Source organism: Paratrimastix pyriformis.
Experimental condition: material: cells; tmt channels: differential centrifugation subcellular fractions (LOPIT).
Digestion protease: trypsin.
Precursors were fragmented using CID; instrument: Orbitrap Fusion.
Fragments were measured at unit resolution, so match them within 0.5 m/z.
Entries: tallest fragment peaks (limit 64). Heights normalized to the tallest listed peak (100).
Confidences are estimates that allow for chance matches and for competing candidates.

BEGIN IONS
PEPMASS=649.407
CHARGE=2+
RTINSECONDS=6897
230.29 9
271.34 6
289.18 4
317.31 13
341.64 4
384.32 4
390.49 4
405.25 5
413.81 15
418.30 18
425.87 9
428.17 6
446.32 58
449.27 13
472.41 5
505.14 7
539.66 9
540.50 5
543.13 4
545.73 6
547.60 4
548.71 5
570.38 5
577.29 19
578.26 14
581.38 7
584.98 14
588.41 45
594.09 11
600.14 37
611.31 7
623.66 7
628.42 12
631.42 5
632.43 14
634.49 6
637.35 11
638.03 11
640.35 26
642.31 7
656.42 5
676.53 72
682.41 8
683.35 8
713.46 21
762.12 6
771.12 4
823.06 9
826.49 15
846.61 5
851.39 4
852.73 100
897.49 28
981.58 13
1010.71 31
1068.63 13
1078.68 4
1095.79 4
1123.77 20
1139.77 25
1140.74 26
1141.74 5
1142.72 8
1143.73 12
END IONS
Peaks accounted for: 472.41: y4+; 852.73: y8+; 981.58: y9+; 317.31: b1+; 446.32: b2+; 656.42: b4+; 713.46: b5+; 826.49: b6+; 897.49: b7+; 1010.71: b8+; 1123.77: b9+; 271.34: y2-NH3+; 384.32: y3-NH3+; 428.17: b2-H2O+; 289.18: a1+; 418.30: a2+; 628.42: a4+; 1095.79: a9+; 640.35: precursor-H2O++
Candidates, best first:
#1 [+229.1629]-SEPIGLALLR (prob. 0.99)
Modifications: a TMT 6/10/11-plex tag on the N-terminus | Chemical formula: C56[13C]4H105N14[15N]O16 | Monoisotopic mass: 1296.7968 Da | Intensity explained: 42% | Bonds covered: 8 of 9 | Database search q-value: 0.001 | Protein match: Nucleoporin protein Ndc1-Nup (PAPYR_6953, A0ABQ8UEA3) | Residues: 709-718 | Precursor neutral mass: 1296.799 Da